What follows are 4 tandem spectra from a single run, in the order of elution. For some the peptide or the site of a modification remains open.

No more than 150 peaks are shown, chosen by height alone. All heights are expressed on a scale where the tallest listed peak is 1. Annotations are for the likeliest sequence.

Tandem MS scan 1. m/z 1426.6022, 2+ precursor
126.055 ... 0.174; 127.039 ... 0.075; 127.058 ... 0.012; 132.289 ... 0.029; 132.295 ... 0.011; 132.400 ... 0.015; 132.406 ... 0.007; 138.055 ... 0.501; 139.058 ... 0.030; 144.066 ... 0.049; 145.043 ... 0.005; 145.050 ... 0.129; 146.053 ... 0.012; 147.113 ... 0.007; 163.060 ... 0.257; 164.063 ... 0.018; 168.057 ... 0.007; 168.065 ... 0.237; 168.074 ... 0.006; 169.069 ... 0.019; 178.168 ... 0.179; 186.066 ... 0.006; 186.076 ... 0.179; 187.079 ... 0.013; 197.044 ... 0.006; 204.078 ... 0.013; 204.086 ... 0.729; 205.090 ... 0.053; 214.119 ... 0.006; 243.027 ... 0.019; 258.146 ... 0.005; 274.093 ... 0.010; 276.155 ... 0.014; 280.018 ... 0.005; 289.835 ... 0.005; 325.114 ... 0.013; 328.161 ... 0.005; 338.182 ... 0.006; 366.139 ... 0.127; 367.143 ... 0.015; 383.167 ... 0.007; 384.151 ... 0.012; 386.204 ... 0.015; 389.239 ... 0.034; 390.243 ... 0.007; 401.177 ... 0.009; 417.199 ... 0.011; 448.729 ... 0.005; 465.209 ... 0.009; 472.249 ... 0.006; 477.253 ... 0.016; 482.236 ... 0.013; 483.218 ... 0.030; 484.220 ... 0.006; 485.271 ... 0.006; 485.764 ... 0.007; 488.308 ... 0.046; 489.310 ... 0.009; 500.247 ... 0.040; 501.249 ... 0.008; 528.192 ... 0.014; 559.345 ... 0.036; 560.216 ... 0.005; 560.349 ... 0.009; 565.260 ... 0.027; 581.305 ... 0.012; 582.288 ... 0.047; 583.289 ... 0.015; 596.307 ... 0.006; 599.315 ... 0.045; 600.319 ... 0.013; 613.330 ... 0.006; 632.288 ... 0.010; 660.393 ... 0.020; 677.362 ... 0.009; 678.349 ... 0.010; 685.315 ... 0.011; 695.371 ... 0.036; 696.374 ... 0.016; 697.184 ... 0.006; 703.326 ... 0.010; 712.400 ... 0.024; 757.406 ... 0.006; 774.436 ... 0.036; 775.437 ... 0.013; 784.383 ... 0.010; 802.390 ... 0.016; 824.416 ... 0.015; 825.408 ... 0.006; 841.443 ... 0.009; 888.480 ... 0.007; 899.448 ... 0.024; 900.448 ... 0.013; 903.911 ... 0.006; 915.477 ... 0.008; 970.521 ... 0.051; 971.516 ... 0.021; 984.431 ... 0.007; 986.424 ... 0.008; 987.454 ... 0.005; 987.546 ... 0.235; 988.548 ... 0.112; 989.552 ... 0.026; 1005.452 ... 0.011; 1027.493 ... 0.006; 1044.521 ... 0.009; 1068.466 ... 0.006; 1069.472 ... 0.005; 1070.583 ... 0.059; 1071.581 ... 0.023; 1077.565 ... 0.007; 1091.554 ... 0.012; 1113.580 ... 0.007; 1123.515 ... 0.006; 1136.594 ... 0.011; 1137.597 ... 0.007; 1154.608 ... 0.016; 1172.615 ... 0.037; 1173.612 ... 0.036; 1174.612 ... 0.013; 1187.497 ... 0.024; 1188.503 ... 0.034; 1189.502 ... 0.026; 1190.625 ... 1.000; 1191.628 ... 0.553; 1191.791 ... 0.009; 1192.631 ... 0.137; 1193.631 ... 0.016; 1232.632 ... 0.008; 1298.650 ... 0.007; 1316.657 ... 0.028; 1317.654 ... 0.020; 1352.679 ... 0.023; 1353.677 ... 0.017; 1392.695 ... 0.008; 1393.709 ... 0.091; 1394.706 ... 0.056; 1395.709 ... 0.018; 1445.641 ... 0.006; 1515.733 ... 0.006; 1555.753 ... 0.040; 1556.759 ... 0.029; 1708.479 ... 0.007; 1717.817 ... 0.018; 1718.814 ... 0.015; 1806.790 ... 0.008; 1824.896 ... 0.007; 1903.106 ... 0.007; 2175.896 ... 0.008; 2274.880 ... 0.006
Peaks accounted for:
276.155: y2 +EK
389.239: y3 +I
488.308: y4 +V
559.345: y5 +A
660.393: y6 +T
774.436: y7 +N
500.247: b5
599.315: b6 +V
712.400: b7 +I
258.146: y2-18
482.236: b5-18
483.218: b5-17
581.305: b6-18
582.288: b6-17
695.371: b7-17
824.416: b8-17
472.249: a5
138.055: oxonium HexNAc fragment
144.066: oxonium HexNAc fragment
168.065: oxonium HexNAc-2H2O
186.076: oxonium HexNAc-H2O
204.086: oxonium HexNAc
366.139: oxonium HexHexNAc
528.192: oxonium Hex2HexNAc
987.546: Y0
1190.625: Y1
1393.709: Y2
1555.753: Y3
1717.817: Y4
386.204: internal NTAV
401.177: internal NNTA
139.058: oxonium HexNAc fragment 13C
169.069: oxonium HexNAc-2H2O 13C
187.079: oxonium HexNAc-H2O 13C
205.090: oxonium HexNAc 13C
367.143: oxonium HexHexNAc 13C
390.243: y3 13C
484.220: b5-17 13C
489.310: y4 13C
501.249: b5 13C
560.349: y5 13C
583.289: b6-17 13C
600.319: b6 13C
696.374: b7-17 13C
775.437: y7 13C
988.548: Y0 13C
989.552: Y0 13C2
1191.628: Y1 13C
1192.631: Y1 13C2
1193.631: Y1 13C3
1394.706: Y2 13C
1395.709: Y2 13C2
1556.759: Y3 13C
1718.814: Y4 13C
Likeliest peptide: VN[Glycan:HexNAc2Hex9]NTAVIEK
Est. probability: 90%
Cleavages seen: 6 of 8
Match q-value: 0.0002

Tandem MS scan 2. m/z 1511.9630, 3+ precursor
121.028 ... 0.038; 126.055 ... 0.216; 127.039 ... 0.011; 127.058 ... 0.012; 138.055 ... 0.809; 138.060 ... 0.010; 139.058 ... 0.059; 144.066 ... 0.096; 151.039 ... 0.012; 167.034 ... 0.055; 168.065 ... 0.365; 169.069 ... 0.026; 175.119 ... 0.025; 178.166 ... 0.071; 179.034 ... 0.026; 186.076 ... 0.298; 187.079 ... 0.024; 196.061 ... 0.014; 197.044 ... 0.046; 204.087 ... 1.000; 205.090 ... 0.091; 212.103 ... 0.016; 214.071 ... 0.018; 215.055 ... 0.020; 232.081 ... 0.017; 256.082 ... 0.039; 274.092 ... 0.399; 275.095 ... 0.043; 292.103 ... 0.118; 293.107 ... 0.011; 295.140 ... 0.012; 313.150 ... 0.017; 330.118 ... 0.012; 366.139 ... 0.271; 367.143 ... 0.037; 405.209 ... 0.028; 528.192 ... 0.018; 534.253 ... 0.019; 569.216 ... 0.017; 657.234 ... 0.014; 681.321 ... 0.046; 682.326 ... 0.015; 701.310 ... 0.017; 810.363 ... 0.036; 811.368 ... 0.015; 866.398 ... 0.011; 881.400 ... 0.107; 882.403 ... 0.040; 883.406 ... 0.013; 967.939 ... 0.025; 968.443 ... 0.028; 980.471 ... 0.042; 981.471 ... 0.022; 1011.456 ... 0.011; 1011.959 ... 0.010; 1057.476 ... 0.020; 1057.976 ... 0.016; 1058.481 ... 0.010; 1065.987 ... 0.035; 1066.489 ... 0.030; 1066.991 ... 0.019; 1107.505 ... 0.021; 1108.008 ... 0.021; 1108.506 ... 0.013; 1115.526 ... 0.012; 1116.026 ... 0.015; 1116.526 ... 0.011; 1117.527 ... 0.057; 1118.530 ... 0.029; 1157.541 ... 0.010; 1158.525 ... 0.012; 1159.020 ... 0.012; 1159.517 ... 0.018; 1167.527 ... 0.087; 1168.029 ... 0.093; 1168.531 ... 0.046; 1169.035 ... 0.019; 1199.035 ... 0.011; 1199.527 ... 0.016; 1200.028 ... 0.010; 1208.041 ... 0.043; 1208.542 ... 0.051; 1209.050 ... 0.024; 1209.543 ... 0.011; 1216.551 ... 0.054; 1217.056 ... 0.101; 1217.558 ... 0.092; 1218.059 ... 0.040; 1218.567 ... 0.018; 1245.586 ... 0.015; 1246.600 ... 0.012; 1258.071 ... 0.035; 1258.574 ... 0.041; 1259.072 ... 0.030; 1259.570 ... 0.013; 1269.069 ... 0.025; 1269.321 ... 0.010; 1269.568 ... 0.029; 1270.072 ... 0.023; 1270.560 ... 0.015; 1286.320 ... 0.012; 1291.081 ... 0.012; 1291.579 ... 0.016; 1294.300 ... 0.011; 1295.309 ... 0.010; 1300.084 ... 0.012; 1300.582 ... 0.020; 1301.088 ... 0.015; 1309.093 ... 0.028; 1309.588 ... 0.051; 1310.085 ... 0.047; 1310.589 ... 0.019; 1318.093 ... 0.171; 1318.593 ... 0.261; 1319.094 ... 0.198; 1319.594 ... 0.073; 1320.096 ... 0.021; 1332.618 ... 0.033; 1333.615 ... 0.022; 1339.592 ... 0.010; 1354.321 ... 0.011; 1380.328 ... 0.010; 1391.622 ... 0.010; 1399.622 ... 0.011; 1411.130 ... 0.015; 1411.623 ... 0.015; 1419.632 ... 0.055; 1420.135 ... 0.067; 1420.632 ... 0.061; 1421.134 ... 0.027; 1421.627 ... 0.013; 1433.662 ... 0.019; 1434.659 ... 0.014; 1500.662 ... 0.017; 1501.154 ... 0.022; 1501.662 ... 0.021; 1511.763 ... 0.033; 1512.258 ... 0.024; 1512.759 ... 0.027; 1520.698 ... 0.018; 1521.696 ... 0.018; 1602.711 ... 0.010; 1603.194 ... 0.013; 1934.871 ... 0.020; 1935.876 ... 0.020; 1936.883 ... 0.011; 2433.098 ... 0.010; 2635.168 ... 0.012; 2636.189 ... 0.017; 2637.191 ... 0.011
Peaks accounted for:
175.119: y1 +R
405.209: y3 +TE
534.253: y4 +E
681.321: y5 +F
810.363: y6 +E
881.400: y7 +A
980.471: y8 +V
1117.527: y9 +H
1245.586: y10 +Q
1332.618: y11 +S
1433.662: y12 +T
1520.698: y13 +S
866.398: y15^2 +PN
1065.987: y19^2
1115.526: y20^2 +V
701.310: b7
1057.476: y19-17^2
138.055: oxonium HexNAc fragment
144.066: oxonium HexNAc fragment
168.065: oxonium HexNAc-2H2O
186.076: oxonium HexNAc-H2O
204.087: oxonium HexNAc
366.139: oxonium HexHexNAc
528.192: oxonium Hex2HexNAc
1216.551: Y0^2
1318.093: Y1^2
1419.632: Y2^2
1500.662: Y3^2
2635.168: Y1
212.103: internal PN
295.140: internal PNT-18
313.150: internal PNT
139.058: oxonium HexNAc fragment 13C
169.069: oxonium HexNAc-2H2O 13C
187.079: oxonium HexNAc-H2O 13C
205.090: oxonium HexNAc 13C
367.143: oxonium HexHexNAc 13C
682.326: y5 13C
811.368: y6 13C
882.403: y7 13C
883.406: y7 13C2
981.471: y8 13C
1057.976: y19-17^2 13C
1058.481: y19-17^2 13C2
1066.489: y19^2 13C
1066.991: y19^2 13C2
1116.026: y20^2 13C
1116.526: y20^2 13C2
1118.530: y9 13C
1217.056: Y0^2 13C
1217.558: Y0^2 13C2
1218.059: Y0^2 13C3
1318.593: Y1^2 13C
1319.094: Y1^2 13C2
1319.594: Y1^2 13C3
1333.615: y11 13C
1420.135: Y2^2 13C
1420.632: Y2^2 13C2
1421.134: Y2^2 13C3
1434.659: y12 13C
1501.154: Y3^2 13C
1501.662: Y3^2 13C2
1521.696: y13 13C
2636.189: Y1 13C
2637.191: Y1 13C2
Likeliest peptide: SDVPNTSPNSTSQHVAEFETER carrying about 2102 Da of N-glycan of unsettled composition
Est. probability: 90%

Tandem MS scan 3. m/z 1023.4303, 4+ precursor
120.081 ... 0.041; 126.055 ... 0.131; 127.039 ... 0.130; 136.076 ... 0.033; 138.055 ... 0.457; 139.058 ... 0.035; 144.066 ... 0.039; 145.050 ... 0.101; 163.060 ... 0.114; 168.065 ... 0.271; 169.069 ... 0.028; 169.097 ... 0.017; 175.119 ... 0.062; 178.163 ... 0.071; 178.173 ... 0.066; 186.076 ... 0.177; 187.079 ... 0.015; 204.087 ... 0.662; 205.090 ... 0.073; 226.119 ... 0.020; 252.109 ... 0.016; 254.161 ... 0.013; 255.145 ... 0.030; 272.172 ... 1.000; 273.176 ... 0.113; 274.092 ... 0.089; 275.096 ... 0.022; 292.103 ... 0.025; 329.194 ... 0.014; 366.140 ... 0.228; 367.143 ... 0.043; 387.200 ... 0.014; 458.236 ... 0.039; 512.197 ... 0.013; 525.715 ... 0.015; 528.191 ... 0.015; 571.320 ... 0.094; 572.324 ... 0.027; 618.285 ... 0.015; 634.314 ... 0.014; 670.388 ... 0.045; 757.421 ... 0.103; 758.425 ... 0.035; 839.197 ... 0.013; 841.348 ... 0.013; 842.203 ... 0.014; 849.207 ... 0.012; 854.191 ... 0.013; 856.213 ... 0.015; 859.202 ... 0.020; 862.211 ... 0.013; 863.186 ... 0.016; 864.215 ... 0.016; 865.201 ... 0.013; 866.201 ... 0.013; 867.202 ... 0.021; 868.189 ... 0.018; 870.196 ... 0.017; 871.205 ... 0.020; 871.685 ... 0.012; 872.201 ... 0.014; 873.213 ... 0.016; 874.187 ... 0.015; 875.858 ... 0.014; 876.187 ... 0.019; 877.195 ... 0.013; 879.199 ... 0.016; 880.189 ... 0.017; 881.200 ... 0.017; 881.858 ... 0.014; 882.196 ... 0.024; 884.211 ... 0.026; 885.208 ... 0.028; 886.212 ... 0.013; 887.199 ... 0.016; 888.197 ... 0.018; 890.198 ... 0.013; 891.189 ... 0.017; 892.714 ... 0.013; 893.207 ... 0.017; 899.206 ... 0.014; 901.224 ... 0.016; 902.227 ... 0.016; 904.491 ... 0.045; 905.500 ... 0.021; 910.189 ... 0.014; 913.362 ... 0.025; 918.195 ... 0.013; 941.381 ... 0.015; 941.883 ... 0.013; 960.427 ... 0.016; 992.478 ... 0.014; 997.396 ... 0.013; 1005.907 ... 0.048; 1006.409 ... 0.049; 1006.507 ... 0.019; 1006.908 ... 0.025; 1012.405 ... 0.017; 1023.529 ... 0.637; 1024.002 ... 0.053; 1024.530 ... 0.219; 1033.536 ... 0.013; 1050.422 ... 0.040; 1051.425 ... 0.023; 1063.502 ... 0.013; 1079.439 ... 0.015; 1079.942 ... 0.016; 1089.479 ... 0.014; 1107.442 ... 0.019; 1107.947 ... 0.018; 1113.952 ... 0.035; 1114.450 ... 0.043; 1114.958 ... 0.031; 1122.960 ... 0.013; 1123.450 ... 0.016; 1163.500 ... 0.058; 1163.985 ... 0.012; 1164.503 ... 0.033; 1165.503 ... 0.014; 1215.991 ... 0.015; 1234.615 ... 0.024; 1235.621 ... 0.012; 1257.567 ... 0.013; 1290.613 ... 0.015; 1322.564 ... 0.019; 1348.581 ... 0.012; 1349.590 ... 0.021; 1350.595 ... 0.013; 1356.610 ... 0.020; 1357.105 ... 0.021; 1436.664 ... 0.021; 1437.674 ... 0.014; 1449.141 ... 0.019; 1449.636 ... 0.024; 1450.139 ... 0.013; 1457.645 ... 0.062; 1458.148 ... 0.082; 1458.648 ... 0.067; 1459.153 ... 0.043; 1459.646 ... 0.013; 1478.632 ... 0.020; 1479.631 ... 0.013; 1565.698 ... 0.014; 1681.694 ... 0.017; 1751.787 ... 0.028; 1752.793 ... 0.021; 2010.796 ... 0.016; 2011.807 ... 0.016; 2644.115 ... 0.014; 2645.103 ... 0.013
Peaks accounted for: -
Likeliest peptide: not identified

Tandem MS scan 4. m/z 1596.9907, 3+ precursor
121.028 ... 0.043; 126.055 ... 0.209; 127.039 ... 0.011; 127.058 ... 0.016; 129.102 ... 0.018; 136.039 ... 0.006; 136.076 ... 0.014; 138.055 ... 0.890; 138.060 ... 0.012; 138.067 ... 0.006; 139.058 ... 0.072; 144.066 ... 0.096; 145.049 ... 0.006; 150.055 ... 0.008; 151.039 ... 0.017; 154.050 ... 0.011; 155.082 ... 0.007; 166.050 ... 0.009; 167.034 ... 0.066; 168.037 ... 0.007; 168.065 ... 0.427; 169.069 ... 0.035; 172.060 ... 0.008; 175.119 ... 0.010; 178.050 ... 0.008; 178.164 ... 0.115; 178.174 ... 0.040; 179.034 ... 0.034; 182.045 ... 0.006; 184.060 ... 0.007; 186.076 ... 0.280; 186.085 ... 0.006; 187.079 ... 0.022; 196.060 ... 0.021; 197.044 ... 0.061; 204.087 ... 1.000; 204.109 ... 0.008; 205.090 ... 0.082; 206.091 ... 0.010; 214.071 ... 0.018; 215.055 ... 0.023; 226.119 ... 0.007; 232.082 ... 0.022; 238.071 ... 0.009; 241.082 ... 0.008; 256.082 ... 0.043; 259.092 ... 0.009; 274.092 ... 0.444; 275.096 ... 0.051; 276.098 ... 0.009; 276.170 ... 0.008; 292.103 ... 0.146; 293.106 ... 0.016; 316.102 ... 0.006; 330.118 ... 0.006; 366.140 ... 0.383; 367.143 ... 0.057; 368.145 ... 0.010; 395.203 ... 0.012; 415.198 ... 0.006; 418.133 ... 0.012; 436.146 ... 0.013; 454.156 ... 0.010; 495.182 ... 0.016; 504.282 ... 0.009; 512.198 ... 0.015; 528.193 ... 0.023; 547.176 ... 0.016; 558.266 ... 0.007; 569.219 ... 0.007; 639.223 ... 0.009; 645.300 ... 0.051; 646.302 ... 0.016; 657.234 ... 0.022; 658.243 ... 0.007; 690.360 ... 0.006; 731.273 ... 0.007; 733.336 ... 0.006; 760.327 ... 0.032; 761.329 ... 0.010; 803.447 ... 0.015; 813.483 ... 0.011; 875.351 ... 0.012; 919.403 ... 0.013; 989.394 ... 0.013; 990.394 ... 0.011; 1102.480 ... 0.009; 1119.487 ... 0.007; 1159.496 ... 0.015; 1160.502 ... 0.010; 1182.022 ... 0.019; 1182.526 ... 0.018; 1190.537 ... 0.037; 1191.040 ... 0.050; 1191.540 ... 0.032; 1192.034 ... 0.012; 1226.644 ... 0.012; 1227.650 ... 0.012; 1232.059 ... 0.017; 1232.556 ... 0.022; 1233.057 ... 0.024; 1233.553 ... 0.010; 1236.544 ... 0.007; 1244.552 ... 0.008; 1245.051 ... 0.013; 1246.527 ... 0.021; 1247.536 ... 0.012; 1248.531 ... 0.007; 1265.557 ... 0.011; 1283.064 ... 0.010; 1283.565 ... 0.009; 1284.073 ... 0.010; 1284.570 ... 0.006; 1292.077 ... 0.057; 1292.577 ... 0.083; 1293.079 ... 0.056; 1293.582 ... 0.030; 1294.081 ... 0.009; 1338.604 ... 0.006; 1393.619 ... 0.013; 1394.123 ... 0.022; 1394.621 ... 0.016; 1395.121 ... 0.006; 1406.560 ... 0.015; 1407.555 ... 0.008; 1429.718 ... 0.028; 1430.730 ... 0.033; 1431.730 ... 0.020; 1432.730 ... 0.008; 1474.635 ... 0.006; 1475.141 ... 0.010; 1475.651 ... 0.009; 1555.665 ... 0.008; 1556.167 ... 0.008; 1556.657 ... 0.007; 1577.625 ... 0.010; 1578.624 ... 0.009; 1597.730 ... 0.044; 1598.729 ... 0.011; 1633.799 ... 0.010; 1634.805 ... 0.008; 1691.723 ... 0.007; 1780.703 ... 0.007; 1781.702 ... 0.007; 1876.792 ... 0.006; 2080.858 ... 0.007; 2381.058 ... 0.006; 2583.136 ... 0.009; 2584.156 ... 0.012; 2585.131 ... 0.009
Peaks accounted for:
175.119: y1 +R
395.203: y3 +GY
645.300: y5 +SY
760.327: y6 +D
875.351: y7 +D
989.394: y8 +N
1159.496: y10 +GL
1246.527: y11 +S
1406.560: y12 +C[Carbamidomethyl]
1577.625: y14 +GN
803.447: b6
138.055: oxonium HexNAc fragment
144.066: oxonium HexNAc fragment
168.065: oxonium HexNAc-2H2O
186.076: oxonium HexNAc-H2O
204.087: oxonium HexNAc
274.092: oxonium NeuAc-H2O
292.103: oxonium NeuAc
366.140: oxonium HexHexNAc
512.198: oxonium HexHexNAcFuc
528.193: oxonium Hex2HexNAc
657.234: oxonium HexHexNAcNeuAc
1190.537: Y0^2
1292.077: Y1^2
1393.619: Y2^2
415.198: internal LDW
136.076: imm. Y
139.058: oxonium HexNAc fragment 13C
169.069: oxonium HexNAc-2H2O 13C
187.079: oxonium HexNAc-H2O 13C
205.090: oxonium HexNAc 13C
206.091: oxonium HexNAc 13C2
275.096: oxonium NeuAc-H2O 13C
276.098: oxonium NeuAc-H2O 13C2
293.106: oxonium NeuAc 13C
367.143: oxonium HexHexNAc 13C
368.145: oxonium HexHexNAc 13C2
646.302: y5 13C
658.243: oxonium HexHexNAcNeuAc 13C
761.329: y6 13C
990.394: y8 13C
1160.502: y10 13C
1191.040: Y0^2 13C
1191.540: Y0^2 13C2
1192.034: Y0^2 13C3
1247.536: y11 13C
1248.531: y11 13C2
1292.577: Y1^2 13C
1293.079: Y1^2 13C2
1293.582: Y1^2 13C3
1394.123: Y2^2 13C
1394.621: Y2^2 13C2
1395.121: Y2^2 13C3
1407.555: y12 13C
1578.624: y14 13C
Likeliest peptide: FKLDWLGNC[Carbamidomethyl]SGLNDDSYGYR plus an N-glycan near 2409 Da; its composition is open
Est. probability: 90%

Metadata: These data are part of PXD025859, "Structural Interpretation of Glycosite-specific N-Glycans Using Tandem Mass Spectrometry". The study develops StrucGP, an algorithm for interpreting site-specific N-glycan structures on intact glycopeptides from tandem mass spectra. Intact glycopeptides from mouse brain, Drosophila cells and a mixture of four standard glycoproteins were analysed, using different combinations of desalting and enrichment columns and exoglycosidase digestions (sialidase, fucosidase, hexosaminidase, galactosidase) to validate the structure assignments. Sample details: organism: Mus musculus; material: brain; treatment: untreated; extract: C18 desalting, MAX then HILIC glycopeptide enrichment. Proteins were proteolysed with trypsin. For these measurements the instrument was Orbitrap Fusion Lumos and fragmentation was done by HCD.